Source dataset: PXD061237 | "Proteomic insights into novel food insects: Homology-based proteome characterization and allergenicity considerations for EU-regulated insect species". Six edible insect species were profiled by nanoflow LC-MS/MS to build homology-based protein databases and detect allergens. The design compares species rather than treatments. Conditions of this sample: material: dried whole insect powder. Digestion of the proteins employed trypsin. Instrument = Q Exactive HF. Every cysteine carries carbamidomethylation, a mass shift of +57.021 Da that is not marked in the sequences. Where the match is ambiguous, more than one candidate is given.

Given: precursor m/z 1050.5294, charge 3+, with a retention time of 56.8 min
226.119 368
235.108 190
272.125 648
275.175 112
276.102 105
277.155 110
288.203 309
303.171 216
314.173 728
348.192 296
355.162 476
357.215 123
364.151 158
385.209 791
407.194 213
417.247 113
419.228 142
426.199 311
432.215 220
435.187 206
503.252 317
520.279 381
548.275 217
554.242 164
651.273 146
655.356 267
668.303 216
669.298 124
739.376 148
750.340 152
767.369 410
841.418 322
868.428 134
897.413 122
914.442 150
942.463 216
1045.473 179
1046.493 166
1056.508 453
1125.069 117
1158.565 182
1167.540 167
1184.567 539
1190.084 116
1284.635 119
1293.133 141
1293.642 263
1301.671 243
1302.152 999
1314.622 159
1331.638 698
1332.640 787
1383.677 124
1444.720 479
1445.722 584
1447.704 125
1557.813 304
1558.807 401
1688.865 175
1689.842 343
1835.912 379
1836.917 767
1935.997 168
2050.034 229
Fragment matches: int AEA (272.125) | y(2) (288.203) | b(3) (314.173) | int PQE (355.162) | a(4) (357.215) | int EAY (364.151) | b(4) (385.209) | y(3) (417.247) | int PQEA (426.199) | int AEAY (435.187) | a(5) (520.279) | b(5) (548.275) | y(5) (655.356) | int PQEAQN (668.303) | y(6)-NH3 (767.369) | y(7) (841.418) | y(8) (942.463) | y(9) (1056.508) | y(10)-NH3 (1167.540) | y(10) (1184.567) | y(22)-NH3^2+ (1293.133) | y(22)-NH3^2+ iso1 (1293.642) | b(12) (1314.622) | y(11) (1331.638) | y(11) iso1 (1332.640) | y(12) (1444.720) | y(12) iso1 (1445.722) | y(13) (1557.813) | y(13) iso1 (1558.807) | y(15) (1835.912) | y(15) iso1 (1836.917)
Putative peptide: LAEAYPQEAQNVFMLLFQNTGETHEIR (prob. 99%)
Chemical formula: C140H213N37O44S | Monoisotopic mass: 3148.5288 Da | Error: +11.9 ppm | Backbone bonds with an ion: 14 of 26 | Source protein: Vitellogenin A (VgA, A0A1L5LBJ0) | Neutral mass: 3148.566 Da